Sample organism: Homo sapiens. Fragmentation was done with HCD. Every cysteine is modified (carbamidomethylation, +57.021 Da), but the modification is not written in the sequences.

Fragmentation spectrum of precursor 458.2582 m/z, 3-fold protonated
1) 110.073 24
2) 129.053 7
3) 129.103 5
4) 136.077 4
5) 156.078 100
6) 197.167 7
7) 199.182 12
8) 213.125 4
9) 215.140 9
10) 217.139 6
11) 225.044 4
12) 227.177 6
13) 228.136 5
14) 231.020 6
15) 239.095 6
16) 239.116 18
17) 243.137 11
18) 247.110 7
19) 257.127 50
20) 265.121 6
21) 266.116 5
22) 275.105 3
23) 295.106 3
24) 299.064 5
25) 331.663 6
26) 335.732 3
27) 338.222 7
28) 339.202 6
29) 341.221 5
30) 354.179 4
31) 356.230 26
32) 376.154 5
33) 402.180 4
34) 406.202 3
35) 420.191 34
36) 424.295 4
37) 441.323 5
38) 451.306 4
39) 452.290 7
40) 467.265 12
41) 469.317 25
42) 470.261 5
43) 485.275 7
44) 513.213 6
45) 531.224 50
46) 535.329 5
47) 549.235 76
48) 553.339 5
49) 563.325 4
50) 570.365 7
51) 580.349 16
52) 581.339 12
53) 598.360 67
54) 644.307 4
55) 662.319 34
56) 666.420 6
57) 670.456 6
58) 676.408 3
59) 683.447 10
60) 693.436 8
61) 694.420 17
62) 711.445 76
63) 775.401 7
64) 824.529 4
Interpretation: KNLLELIEYTH
Estimated confidence: 99%
Other possibilities: none found
Calculated monoisotopic mass: 1371.7398 Da | Mass error: +9.4 ppm | Bond coverage: 8 of 10 | Protein's organism: Homo sapiens | Measured neutral mass: 1371.753 Da | Order not shown by the fragments: K1-L3
Identified fragments: 110.073 = H immonium, 136.077 = Y immonium, 156.078 = y1, 199.182 = int LL-CO, 215.140 = int LE-CO, 227.177 = int LL, 228.136 = int NL, 239.116 = y2-H2O, 243.137 = int LE, 247.110 = int YT-H2O, 257.127 = y2, 265.121 = int YT, 266.116 = y4-H2O++, 331.663 = y5++, 338.222 = b3-H2O, 339.202 = b3-NH3, 341.221 = int NLL, 356.230 = b3, 402.180 = y3-H2O, 406.202 = int IEY, 420.191 = y3, 441.323 = a4, 451.306 = b4-H2O, 452.290 = b4-NH3, 469.317 = b4, 470.261 = int NLLE, 531.224 = y4-H2O, 549.235 = y4, 570.365 = a5, 580.349 = b5-H2O, 581.339 = b5-NH3, 598.360 = b5, 644.307 = y5-H2O, 662.319 = y5, 683.447 = a6, 693.436 = b6-H2O, 694.420 = b6-NH3, 711.445 = b6, 775.401 = y6, 824.529 = b7